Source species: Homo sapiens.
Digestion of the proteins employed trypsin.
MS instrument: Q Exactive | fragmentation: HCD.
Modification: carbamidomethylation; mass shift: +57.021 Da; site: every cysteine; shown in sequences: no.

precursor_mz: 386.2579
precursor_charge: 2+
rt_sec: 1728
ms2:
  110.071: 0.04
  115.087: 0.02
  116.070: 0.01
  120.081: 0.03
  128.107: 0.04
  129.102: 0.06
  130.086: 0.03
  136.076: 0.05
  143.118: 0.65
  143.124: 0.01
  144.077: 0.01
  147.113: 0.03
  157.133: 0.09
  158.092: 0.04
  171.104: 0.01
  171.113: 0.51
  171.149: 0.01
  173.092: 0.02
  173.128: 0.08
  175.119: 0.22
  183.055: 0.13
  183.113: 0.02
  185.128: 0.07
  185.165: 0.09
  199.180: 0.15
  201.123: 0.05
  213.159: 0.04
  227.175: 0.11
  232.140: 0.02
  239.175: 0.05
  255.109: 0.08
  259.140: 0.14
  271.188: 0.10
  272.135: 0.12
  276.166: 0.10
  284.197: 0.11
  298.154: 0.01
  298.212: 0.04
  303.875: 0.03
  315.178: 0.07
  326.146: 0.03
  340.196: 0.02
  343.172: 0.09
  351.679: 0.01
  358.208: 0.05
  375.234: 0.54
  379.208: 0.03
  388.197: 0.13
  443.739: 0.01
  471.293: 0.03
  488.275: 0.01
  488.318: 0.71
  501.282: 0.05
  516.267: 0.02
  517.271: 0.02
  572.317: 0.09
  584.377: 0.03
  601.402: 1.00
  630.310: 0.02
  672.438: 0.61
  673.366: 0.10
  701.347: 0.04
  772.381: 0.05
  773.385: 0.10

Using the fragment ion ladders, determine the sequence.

Precursor m/z 386.2579 at 2+ works out to 770.501 Da neutral mass.

y fragments, read from the C-terminus, starting with one water and one proton (19.018):
y1 175.119: +156.101 = R
y2 276.166: +101.047 = T
y3 375.234: +99.068 = V
y4 488.318: +113.084 = L/I
y5 601.402: +113.084 = L/I
y6 672.438: +71.036 = A
Subtracting the last y ion from MH+: 99.07 = V

b series (read from the N-terminus; start 1.007, a proton):
b2 171.113: +170.106 = a gap (could be A + V, or G + L/I, in either order)
b3 284.197: +113.084 = L/I

Peptide: VALLVTR | calculated mass: 770.501 Da. The masses do not tell L from I, so that choice is not read from the ladders.

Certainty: 99%
Annotation: y5 601.402; y4 488.318; a2 143.118; y6 672.438; y3 375.234; b2 171.113; y1 175.119; internal LL-CO 199.180; y2-NH3 259.140; internal LL 227.175; b3 284.197; y2 276.166; internal LV-CO 185.165; internal AL-CO 157.133; internal VT-CO 173.128; internal AL 185.128; y3-NH3 358.208; internal VT 201.123; internal ALL 298.212; internal LV 213.159; y1-NH3 158.092; y4-NH3 471.293; y5-NH3 584.377; internal VT-H2O 183.113
Looks chimeric with: AVVLAANHFGR, charge 3, m/z 385.55; its peaks: y2 232.140; y3 379.208; y4 516.267; y5 630.310; y6 701.347; y7 772.381